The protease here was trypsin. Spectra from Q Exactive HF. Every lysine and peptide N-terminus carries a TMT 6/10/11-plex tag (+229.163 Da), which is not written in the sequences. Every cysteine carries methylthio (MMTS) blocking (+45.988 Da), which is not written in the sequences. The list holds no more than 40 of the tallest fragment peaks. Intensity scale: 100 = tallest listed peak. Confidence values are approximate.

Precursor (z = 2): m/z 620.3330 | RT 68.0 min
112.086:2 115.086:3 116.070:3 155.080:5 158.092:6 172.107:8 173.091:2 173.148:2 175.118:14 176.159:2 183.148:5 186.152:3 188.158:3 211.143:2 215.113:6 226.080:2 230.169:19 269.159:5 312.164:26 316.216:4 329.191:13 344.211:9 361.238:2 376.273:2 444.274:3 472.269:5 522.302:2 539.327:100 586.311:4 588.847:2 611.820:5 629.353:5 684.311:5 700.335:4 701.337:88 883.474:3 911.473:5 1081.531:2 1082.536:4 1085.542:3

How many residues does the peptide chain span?
It contains 9 residues.

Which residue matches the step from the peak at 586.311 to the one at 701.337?
A gap of 115.026 fits aspartate (D), residue mass 115.027.

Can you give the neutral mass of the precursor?
Take the m/z, subtract 1.00728, multiply what remains by 2, and you get 1238.651 Da.

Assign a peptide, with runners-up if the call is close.
NQNDPLPGR, very high

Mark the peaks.
* 539.327 = y5
* 701.337 = b4
* 312.164 = y3-NH3
* 230.169 = whole tag
* 175.118 = y1
* 329.191 = y3
* 344.211 = b1
* 158.092 = y1-NH3
* 215.113 = y2-NH3
* 911.473 = b6
* 472.269 = b2
* 684.311 = b4-NH3
* 155.080 = internal-PG
* 611.820 = precursor-NH3^2
* 183.148 = internal-PL-CO
* 586.311 = b3
* 316.216 = a1
* 444.274 = a2
* 883.474 = a6
* 112.086 = imm. R-NH3
* 522.302 = y5-NH3
* 211.143 = internal-PL

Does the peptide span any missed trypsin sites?
The peptide contains none.

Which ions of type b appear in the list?
b1, b2, b3, b4 and b6.

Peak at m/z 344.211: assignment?
m/z 344.211: b1, the first residue (N), charge 1+.

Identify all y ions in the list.
y1, y3 and y5.